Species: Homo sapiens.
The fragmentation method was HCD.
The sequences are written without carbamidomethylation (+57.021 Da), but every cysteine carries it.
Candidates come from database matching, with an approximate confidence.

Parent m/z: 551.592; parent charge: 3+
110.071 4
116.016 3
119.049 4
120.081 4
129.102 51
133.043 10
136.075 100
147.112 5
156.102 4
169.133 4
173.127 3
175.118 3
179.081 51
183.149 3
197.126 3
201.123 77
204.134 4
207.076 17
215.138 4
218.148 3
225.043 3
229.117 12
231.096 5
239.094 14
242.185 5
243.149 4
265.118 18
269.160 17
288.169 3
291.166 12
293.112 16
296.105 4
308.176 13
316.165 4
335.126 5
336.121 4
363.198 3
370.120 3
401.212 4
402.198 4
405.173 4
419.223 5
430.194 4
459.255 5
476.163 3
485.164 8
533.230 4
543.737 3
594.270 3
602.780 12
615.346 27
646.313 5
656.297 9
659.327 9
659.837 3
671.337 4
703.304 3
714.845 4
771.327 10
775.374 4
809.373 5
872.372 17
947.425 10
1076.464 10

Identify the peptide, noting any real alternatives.
(+43.01)-YEIKEGDCPVQSGK
Match confidence: near certain

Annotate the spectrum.
imm(Y) (136.075), y1-H2O (129.102), a1 (179.081), y6 (615.346), b1 (207.076), y6(2+) (308.176), y3 (291.166), y11(2+) (602.780), y10 (1076.464), imm(C(cam)) (133.043), y9 (947.425), y12(2+) (659.327), y1 (147.112), y4 (419.223), int. IK (242.185), y4-H2O (401.212), b2 (336.121), y7 (775.374), y13-H2O(2+) (714.845), int. PV-CO (169.133), y2 (204.134), int. KEGD (430.194), y4-NH3 (402.198), int. PV (197.126), y11-NH3(2+) (594.270)

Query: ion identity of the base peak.
The ion imm(Y) accounts for m/z 136.075: the immonium ion of tyrosine.